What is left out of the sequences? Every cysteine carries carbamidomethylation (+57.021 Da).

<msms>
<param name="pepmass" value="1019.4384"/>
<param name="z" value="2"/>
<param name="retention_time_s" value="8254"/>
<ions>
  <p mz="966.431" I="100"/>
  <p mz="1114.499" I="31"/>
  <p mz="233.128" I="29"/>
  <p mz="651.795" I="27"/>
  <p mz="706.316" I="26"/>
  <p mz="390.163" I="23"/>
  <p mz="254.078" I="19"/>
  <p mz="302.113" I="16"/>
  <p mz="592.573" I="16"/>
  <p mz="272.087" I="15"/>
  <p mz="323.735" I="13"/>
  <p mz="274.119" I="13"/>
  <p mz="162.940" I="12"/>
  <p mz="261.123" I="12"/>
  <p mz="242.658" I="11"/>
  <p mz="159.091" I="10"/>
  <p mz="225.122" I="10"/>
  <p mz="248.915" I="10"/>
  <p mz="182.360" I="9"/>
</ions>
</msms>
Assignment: DWSFPYEFPYGQEGGMK
Estimated confidence: toss-up
Peak identities:
706.32 y7
966.43 y9
302.11 b2
261.12 y2-NH3
274.12 a2
390.16 internal PYE
159.09 imm(W)

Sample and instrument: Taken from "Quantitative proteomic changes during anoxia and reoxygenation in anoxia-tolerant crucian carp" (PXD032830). Sample conditions: organism: Carassius carassius. Proteolysis: trypsin. Which instrument? Q Exactive.